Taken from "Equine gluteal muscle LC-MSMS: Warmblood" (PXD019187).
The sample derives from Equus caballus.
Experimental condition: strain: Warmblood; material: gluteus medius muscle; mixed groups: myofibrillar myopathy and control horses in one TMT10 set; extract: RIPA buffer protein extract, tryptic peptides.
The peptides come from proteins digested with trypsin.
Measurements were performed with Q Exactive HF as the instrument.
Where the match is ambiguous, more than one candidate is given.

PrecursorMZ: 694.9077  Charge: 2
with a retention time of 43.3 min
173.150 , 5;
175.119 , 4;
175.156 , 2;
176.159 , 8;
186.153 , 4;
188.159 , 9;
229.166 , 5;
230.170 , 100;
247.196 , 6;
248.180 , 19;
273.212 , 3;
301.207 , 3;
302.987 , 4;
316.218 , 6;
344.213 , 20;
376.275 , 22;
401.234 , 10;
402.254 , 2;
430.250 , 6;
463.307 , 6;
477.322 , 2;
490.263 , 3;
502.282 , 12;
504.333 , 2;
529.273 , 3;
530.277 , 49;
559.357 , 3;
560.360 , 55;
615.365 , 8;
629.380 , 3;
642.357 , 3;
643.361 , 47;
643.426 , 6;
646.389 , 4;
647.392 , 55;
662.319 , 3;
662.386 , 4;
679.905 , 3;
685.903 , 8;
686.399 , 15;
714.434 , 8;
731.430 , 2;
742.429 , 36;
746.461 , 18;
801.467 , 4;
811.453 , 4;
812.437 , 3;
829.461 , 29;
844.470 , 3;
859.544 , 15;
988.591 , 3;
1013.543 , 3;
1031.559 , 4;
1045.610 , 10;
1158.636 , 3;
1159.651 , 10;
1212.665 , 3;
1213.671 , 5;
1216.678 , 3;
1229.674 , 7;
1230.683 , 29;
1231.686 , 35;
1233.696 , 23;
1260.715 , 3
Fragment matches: 376.275 -> y1; 463.307 -> y2; 560.360 -> y3; 647.392 -> y4; 746.461 -> y5; 859.544 -> y6; 988.591 -> y7; 1045.610 -> y8; 344.213 -> b1; 401.234 -> b2; 530.277 -> b3; 643.361 -> b4; 742.429 -> b5; 829.461 -> b6; 1013.543 -> b8; 629.380 -> y4-18; 811.453 -> b6-18; 812.437 -> b6-17; 316.218 -> a1; 502.282 -> a3; 615.365 -> a4; 714.434 -> a5; 801.467 -> a6; 685.903 -> precursor-18^2; 686.399 -> precursor-17^2; 230.170 -> whole tag
Peptide: [TMT6plex]-NGELVSPSK[TMT6plex] (confidence 0.99)
Modified residues: a TMT 6/10/11-plex tag on the N-terminus and a TMT 6/10/11-plex tag on K9 | Formula: C55[13C]8H107N13[15N]2O19 | Error: -4.9 ppm | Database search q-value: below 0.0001 | Protein match: Myomesin-1 (MYOM1, A0A9L0SLX0) | Protein positions: 455-463 | Organism: Equus caballus | Measured neutral mass: 1387.801 Da | Residues the ladder does not order: none